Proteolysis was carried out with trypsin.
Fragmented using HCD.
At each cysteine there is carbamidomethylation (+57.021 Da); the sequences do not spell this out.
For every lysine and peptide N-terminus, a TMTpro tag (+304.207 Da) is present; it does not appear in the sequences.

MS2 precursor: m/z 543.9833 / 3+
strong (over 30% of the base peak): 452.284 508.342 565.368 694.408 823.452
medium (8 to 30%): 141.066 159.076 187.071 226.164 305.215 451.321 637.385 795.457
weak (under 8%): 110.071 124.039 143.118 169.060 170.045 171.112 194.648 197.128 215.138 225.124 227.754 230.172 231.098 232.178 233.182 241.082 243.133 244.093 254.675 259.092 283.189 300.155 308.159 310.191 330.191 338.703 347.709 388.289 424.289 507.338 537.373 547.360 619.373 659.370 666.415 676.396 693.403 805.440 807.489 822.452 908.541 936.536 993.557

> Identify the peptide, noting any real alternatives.
FLEELGEGK [near certain, 99%]

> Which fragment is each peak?
451.32 → y1
226.16 → y1++
508.34 → y2
254.68 → y2++
637.39 → y3
347.71 → y4++
807.49 → y5
452.28 → b1
565.37 → b2
694.41 → b3
823.45 → b4
936.54 → b5
993.56 → b6
619.37 → y3-H2O
310.19 → y3-H2O++
338.70 → y4-H2O++
547.36 → b2-H2O
676.40 → b3-H2O
805.44 → b4-H2O
424.29 → a1
537.37 → a2
666.42 → a3
795.46 → a4
908.54 → a5
143.12 → int. LG-CO
159.08 → int. GE-CO
169.06 → int. GE-H2O
171.11 → int. LG
187.07 → int. GE
215.14 → int. LE-CO
225.12 → int. LE-H2O
231.10 → int. EE-CO
241.08 → int. EE-H2O
243.13 → int. LE
244.09 → int. GEG
259.09 → int. EE
300.16 → int. ELG
305.22 → whole tag

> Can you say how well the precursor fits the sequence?
The m/z should be 543.9830 in theory, so the error is +0.6 ppm.

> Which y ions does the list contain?
y1, y2, y3, y4 and y5.

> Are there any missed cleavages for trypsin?
It has none.